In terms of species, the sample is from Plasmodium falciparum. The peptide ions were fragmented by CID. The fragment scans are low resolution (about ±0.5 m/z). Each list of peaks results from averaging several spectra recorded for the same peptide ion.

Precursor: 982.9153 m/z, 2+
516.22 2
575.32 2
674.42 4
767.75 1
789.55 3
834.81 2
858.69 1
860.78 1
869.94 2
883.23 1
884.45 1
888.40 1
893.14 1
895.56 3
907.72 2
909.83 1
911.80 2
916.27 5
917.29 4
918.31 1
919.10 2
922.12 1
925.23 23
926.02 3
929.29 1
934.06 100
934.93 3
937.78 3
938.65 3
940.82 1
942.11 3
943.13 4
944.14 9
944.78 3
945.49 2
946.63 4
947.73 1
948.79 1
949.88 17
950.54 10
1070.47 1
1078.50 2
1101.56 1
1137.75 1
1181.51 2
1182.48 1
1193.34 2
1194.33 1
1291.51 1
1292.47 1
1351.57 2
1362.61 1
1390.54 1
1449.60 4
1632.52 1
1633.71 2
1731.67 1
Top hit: KASNDSYENS[Phospho]DVNGAVSK
Certainty: 99%
Close rivals: none
Formula: C76H122N23O36P; Theoretical neutral mass: 1963.8160 Da
Peak labels:
516.22 2 [b5]
575.32 2 [?]
674.42 4 [y7]
767.75 1 [?]
789.55 3 [y8]
834.81 2 [?]
858.69 1 [?]
860.78 1 [?]
869.94 2 [?]
883.23 1 [?]
884.45 1 [?]
888.40 1 [?]
893.14 1 [?]
895.56 3 [b8]
907.72 2 [?]
909.83 1 [?]
911.80 2 [?]
916.27 5 [?]
917.29 4 [?]
918.31 1 [?]
919.10 2 [?]
922.12 1 [?]
925.23 23 [?]
926.02 3 [?]
929.29 1 [?]
934.06 100 [p-H3PO4++]
934.93 3 [?]
937.78 3 [?]
938.65 3 [?]
940.82 1 [?]
942.11 3 [?]
943.13 4 [?]
944.14 9 [?]
944.78 3 [?]
945.49 2 [?]
946.63 4 [?]
947.73 1 [?]
948.79 1 [?]
949.88 17 [?]
950.54 10 [?]
1070.47 1 [?]
1078.50 2 [b10-H3PO4]
1101.56 1 [y11-H3PO4]
1137.75 1 [?]
1181.51 2 [?]
1182.48 1 [?]
1193.34 2 [?]
1194.33 1 [?]
1291.51 1 [b11]
1292.47 1 [?]
1351.57 2 [y13-H3PO4]
1362.61 1 [?]
1390.54 1 [b12]
1449.60 4 [y13]
1632.52 1 [?]
1633.71 2 [b16-H3PO4]
1731.67 1 [b16]